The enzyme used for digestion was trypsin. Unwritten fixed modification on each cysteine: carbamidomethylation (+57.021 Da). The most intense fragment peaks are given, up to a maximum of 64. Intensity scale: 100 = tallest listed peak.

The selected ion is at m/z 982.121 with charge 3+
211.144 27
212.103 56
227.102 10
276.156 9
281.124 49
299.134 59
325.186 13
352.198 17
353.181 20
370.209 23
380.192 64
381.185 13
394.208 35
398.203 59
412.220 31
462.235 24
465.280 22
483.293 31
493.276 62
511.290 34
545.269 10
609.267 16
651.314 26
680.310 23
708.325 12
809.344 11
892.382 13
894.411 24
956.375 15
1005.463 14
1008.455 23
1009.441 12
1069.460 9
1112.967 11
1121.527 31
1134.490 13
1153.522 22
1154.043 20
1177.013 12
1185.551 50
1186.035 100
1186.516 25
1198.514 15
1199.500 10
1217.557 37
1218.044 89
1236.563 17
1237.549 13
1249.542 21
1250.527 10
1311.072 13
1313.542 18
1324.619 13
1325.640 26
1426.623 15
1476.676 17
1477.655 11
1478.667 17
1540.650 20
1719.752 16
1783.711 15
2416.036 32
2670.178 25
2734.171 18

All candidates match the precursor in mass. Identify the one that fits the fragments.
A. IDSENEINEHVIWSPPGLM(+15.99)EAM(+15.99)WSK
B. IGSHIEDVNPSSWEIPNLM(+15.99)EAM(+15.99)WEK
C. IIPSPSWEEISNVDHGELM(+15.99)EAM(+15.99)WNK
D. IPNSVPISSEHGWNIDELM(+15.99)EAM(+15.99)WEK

D, i.e. IPNSVPISSEHGWNIDELM(+15.99)EAM(+15.99)WEK.

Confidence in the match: 99%
Matched peaks: b(2) = 211.144, y(2) = 276.156, internal PNS-H2O = 281.124, internal PNS = 299.134, b(3) = 325.186, b(4)-H2O = 394.208, internal PNSV = 398.203, b(4) = 412.220, y(3) = 462.235, a(5) = 483.293, b(5)-H2O = 493.276, b(5) = 511.290, y(4)-CH4SO = 545.269, y(4) = 609.267, internal PISSEH = 651.314, y(5) = 680.310, y(6) = 809.344, y(14)++ = 892.382, y(7) = 956.375, y(8)-CH4SO = 1005.463, y(8) = 1069.460, y(9) = 1198.514, y(20)++ = 1217.557, y(10)-CH4SO = 1249.542, y(10) = 1313.542, y(11) = 1426.623, y(12)-CH4SO = 1476.676, y(12) = 1540.650, y(20)-H2O = 2416.036, y(23) = 2734.171